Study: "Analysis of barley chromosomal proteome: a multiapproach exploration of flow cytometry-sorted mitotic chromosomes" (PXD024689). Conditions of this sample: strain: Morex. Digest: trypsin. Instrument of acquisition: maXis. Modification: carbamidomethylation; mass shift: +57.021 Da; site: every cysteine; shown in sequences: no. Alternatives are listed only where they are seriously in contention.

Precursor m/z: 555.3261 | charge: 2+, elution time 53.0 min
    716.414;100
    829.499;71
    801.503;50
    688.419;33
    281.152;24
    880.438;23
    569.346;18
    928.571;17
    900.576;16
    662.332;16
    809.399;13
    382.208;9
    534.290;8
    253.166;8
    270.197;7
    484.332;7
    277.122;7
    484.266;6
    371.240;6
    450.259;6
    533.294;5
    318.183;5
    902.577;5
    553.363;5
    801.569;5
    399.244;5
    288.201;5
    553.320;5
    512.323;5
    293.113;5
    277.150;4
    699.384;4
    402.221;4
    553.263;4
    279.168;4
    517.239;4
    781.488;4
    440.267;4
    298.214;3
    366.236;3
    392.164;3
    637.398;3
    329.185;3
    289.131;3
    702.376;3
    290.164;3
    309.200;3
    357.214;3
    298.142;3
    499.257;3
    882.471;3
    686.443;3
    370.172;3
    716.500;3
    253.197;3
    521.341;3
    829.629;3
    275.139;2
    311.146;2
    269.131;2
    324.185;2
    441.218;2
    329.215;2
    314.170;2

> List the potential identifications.
LREIGFIVY
ID confidence: confident, 99%

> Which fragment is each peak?
716.414 b6, 829.499 b7, 801.503 a7, 688.419 a6, 281.152 y2, 569.346 b5, 928.571 b8, 900.576 a8, 382.208 b3-NH3, 253.166 b2-NH3, 270.197 b2, 484.332 a4, 371.240 a3, 318.183 int. IGF, 512.323 b4, 699.384 b6-NH3

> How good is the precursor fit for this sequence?
Referenced to the computed m/z of 555.3213, the error is +8.6 ppm.

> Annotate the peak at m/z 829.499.
m/z 829.499: b7, the first 7 residues (LREIGFI), charge 1+.

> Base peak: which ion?
What appears at m/z 716.414 is b6, namely the first 6 residues (LREIGF), charge 1+.